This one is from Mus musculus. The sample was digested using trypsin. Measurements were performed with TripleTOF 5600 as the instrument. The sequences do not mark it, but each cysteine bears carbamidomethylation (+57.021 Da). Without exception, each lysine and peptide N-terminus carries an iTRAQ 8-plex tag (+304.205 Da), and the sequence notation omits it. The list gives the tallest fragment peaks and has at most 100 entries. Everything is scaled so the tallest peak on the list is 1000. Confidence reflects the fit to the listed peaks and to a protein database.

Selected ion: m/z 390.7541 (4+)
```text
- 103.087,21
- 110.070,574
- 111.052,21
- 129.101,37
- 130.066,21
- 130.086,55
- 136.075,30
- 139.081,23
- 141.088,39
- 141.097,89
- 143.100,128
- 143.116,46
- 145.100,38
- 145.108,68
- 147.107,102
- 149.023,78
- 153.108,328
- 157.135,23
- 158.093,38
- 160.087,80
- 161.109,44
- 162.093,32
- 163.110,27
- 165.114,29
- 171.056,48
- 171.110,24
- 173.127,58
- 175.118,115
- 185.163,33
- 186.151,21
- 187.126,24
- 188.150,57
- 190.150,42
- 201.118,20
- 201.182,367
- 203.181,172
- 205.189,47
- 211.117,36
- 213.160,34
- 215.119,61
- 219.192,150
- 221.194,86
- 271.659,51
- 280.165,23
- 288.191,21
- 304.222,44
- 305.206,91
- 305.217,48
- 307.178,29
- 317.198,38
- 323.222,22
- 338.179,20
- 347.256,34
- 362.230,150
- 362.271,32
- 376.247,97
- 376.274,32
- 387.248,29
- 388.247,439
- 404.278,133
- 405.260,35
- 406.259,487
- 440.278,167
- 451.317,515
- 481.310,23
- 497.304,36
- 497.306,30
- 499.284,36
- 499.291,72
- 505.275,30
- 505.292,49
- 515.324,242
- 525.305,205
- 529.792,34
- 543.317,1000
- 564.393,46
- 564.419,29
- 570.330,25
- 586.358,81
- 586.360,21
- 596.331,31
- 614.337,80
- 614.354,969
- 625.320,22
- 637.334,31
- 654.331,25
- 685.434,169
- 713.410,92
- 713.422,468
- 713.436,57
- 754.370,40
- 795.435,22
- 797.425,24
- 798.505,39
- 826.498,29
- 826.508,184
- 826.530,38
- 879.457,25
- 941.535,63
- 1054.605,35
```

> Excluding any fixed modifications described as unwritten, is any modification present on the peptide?
None to report.

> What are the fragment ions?
451.317: y1
406.259: b1
543.317: b2
614.354: b3
713.422: b4
826.508: b5
525.305: b2-H2O
515.324: a2
586.360: a3
185.163: int. VL-CO
213.160: int. VL
110.070: imm. H

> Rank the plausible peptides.
THAVLVALK
Est. probability: 0.90

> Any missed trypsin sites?
Count: 0.

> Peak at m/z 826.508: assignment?
The ion b5 accounts for m/z 826.508: the first 5 residues (THAVL), charge 1+.